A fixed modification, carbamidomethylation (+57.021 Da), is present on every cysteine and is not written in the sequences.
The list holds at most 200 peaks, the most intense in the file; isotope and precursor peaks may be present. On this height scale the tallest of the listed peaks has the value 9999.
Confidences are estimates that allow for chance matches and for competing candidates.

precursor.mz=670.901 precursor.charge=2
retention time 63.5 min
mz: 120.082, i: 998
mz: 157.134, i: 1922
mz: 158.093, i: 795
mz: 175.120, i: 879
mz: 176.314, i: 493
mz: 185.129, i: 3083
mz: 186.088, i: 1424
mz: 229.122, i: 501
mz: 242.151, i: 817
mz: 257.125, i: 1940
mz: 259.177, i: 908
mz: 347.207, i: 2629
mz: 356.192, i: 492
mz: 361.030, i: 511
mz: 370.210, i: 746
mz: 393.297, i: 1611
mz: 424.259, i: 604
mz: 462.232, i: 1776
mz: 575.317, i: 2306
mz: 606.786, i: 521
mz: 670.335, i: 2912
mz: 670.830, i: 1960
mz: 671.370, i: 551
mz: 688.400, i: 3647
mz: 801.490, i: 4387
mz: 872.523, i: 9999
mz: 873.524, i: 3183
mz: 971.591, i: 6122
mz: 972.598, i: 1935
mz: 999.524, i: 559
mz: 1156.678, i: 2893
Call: LAGQVALLLDATR, probability 0.99
Mods: none
Theoretical neutral mass: 1339.7823 Da
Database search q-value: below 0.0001
Order not shown by the fragments: L1-A2, A11-T12
Ion assignments: a2 at 157.13; y1-NH3 at 158.09; y1 at 175.12; b2 at 185.13; int(GQ) at 186.09; b3 at 242.15; int(AGQ) at 257.13; y3 at 347.21; int(AGQV) at 356.19; b4 at 370.21; y4 at 462.23; y5 at 575.32; y6 at 688.40; y7 at 801.49; y8 at 872.52; y8 M+1 at 873.52; y9 at 971.59; y9 M+1 at 972.60; y11 at 1156.68

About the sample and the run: Source organism: Brucella abortus. Conditions of this sample: strain: 104-M; material: cells. enzyme=trypsin. Instrument for these spectra: Q Exactive.